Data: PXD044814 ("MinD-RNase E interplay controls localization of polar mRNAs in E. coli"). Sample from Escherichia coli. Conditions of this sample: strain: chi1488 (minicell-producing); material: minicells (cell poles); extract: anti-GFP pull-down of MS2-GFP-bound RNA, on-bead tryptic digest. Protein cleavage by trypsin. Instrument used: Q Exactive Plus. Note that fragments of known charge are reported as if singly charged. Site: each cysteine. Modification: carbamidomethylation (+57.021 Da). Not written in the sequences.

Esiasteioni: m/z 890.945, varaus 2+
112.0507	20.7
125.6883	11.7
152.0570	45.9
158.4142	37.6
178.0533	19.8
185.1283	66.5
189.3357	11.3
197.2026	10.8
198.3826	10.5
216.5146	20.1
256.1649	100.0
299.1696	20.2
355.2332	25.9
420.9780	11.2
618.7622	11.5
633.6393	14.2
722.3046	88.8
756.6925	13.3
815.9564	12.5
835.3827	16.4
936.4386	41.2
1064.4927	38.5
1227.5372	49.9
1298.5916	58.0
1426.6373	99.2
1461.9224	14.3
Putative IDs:
#1 AIAVQAYQTLGCAGMAR: confident
Modifications: only the fixed ones
Formula: C75H125N23O23S2
Monoisotopic mass: 1779.8760 Da
Share of listed intensity explained: 69%
Bond coverage: 9 of 16
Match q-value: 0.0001
Taxon: Escherichia coli
Observed mass: 1779.875 Da
Assigned peaks:
m/z 256.1649: b3
m/z 1426.6373: y13
m/z 722.3046: y7
m/z 185.1283: b2
m/z 1298.5916: y12
m/z 1227.5372: y11
m/z 936.4386: y9
m/z 1064.4927: y10
m/z 355.2332: b4
m/z 299.1696: int AVQ
m/z 835.3827: y8